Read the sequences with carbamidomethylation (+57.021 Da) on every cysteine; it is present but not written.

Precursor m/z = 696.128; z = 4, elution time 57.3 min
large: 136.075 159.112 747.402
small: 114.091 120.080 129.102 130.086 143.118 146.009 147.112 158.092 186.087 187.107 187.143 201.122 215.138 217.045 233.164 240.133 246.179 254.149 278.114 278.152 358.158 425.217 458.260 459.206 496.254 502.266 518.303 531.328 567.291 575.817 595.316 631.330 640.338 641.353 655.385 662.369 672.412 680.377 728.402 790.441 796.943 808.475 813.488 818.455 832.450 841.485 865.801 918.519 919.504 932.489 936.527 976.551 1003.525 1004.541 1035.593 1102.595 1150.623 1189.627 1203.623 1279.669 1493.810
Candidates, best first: {"SVGGIRASLYNAVTIEDVQKLAAFMK": "very strong"}
Mods: none; Elemental formula: C124H205N33O37S; Theoretical neutral mass: 2780.4895 Da; Protein match: Phosphoserine aminotransferase (PSAT1, Q9Y617); Protein positions: 337-362; Taxon: Homo sapiens; Precursor neutral mass: 2780.483 Da; Order not fixed by the main ion series: S1-V2, G3-S8, T14-I15
Explained peaks:
y1: 147.112
y2: 278.152
y3: 425.217
y4: 496.254
y5: 567.291
y6: 680.377
y7: 808.475
y8: 936.527
y9: 1035.593
y9 2+: 518.303
y10: 1150.623
y10 2+: 575.817
y11: 1279.669
y11 2+: 640.338
y13: 1493.810
y13 2+: 747.402
y14 2+: 796.943
y15 2+: 832.450
y24 3+: 865.801
b2: 187.107
b8: 728.402
b9: 841.485
b10: 1004.541
b12: 1189.627
b12 2+: 595.316
y1-H2O: 129.102
y1-NH3: 130.086
y8-NH3: 919.504
y11-H2O 2+: 631.330
a2: 159.112
a9: 813.488
a10: 976.551
internal NA-CO: 158.092
internal NA: 186.087
internal TI-CO: 187.143
internal SL: 201.122
internal TI: 215.138
internal YN: 278.114
internal IED: 358.158
internal TIED: 459.206
imm. F: 120.080
imm. Y: 136.075

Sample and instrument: The sample derives from Homo sapiens. Digestion of the proteins employed trypsin. The data were collected using HCD fragmentation.